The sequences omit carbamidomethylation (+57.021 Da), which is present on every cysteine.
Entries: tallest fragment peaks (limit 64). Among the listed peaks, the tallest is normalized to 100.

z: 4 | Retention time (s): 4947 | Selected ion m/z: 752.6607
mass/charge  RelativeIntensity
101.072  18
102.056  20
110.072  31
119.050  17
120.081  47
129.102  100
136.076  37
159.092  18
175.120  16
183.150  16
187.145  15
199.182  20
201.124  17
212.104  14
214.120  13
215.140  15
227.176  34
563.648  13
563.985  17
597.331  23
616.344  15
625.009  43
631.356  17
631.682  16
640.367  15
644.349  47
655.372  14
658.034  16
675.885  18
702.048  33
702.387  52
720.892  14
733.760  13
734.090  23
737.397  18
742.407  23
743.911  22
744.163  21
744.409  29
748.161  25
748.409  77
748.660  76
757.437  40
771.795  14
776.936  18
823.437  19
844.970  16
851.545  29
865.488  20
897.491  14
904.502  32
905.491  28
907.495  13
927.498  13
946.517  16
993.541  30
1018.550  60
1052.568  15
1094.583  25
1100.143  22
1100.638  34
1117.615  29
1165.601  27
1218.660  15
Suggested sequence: KVASHTPSLLRDVFHTTVNFINQNLR
How sure: good
PTMs: none
Chemical formula: C134H215N41O38
Calculated mass: 3006.6152 Da
Precursor error: -0.5 ppm
Intensity explained: 43%
From protein: BH3-interacting domain death agonist (BID, P55957)
Position in protein: 158-183
Taxon: Homo sapiens
Observed mass: 3006.614 Da
Annotation: 175.120 (y1); 644.349 (y5); 757.437 (y6); 904.502 (y7); 1018.550 (y8); 1117.615 (y9); 1218.660 (y10); 927.498 (y24 3+); 844.970 (b15 2+); 563.648 (b15 3+); 597.331 (b16 3+); 1052.568 (b19 2+); 702.048 (b19 3+); 907.495 (b24 3+); 748.161 (precursor-H2O 4+); 748.409 (precursor-NH3 4+); 101.072 (Q immonium); 110.072 (H immonium); 120.081 (F immonium); 563.985 (b15 3+ isotope); 702.387 (b19 3+ isotope); 748.660 (precursor-NH3 4+ isotope)

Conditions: Material from Homo sapiens was analysed. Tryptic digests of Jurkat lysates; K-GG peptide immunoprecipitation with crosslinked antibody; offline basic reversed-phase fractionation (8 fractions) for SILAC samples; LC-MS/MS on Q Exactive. Recorded for this sample: extract: K-GG peptide immunoprecipitation; treatment: none. The peptides result from digestion with trypsin. Fragmentation: HCD.